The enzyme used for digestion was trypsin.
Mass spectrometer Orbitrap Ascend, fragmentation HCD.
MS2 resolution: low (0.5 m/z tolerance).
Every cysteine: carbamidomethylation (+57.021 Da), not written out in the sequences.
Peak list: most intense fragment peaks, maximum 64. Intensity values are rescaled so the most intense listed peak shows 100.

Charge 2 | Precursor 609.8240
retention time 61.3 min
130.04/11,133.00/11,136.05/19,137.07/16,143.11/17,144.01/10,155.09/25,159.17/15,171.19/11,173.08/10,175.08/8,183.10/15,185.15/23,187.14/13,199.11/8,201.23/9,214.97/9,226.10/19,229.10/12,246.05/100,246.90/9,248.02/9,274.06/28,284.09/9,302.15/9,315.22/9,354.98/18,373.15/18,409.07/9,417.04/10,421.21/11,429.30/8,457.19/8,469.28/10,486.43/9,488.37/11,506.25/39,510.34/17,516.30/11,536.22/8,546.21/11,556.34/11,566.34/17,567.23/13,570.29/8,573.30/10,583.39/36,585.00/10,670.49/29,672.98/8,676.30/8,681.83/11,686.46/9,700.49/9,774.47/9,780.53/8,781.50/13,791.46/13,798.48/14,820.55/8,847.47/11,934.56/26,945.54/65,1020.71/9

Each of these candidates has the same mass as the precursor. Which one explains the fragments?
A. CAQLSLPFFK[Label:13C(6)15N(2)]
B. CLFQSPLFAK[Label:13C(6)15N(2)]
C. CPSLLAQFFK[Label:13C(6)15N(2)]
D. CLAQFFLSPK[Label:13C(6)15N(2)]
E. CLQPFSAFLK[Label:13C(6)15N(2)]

B (CLFQSPLFAK[Label:13C(6)15N(2)]). Matched b and y ion counts: 4 for A, 10 for B, 2 for C, 3 for D and 6 for E.

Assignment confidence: firm
Interpreted peaks: 133.00 -> a_1; 155.09 -> y_1; 226.10 -> y_2; 246.05 -> a_2; 274.06 -> b_2; 373.15 -> y_3; 421.21 -> b_3; 469.28 -> y_4-17; 486.43 -> y_4; 566.34 -> y_5-17; 583.39 -> y_5; 670.49 -> y_6; 798.48 -> y_7; 945.54 -> y_8